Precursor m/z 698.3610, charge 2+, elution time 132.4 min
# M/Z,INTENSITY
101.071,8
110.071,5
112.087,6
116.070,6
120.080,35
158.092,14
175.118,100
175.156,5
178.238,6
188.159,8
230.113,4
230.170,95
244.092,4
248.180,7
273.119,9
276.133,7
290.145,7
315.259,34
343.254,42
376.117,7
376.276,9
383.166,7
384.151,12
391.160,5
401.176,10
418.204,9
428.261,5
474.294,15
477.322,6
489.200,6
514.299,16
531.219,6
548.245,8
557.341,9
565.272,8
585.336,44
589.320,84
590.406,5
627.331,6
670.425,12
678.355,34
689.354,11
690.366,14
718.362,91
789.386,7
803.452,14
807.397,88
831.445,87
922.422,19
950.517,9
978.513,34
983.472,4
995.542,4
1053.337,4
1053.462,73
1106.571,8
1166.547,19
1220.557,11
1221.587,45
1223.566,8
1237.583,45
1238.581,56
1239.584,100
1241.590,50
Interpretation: [TMT6plex]-IMDELFQDR
Reliability: 99%
Monoisotopic mass: 1394.7067 Da
Precursor mass error: +0.5 ppm
Share of listed intensity explained: 66%
Cleavages seen: 8 of 8
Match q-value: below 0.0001
Protein's organism: Felis catus
Assignments: y1 = 175.118 | y2 = 290.145 | y3 = 418.204 | y4 = 565.272 | y5 = 678.355 | y6 = 807.397 | y7 = 922.422 | y8 = 1053.462 | b1 = 343.254 | b2 = 474.294 | b3 = 589.320 | b4 = 718.362 | b5 = 831.445 | b6 = 978.513 | b7 = 1106.571 | y1-NH3 = 158.092 | y2-NH3 = 273.119 | y3-NH3 = 401.176 | y4-NH3 = 548.245 | y6-H2O = 789.386 | a1 = 315.259 | a4 = 690.366 | a5 = 803.452 | a6 = 950.517 | prec-H2O++ = 689.354 | int(QD) = 244.092 | int(FQ) = 276.133 | int(MDE) = 376.117 | int(FQD) = 391.160 | int(MDEL) = 489.200 | imm(Q) = 101.071 | imm(R-NH3) = 112.087 | imm(F) = 120.080 | cleaved tag = 230.170

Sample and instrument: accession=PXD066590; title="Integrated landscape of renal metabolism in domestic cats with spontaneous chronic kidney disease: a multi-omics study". The sample under study is from Felis catus. Sample conditions: material: kidney cortex. The protease here was trypsin. Data acquired on Orbitrap Fusion Lumos.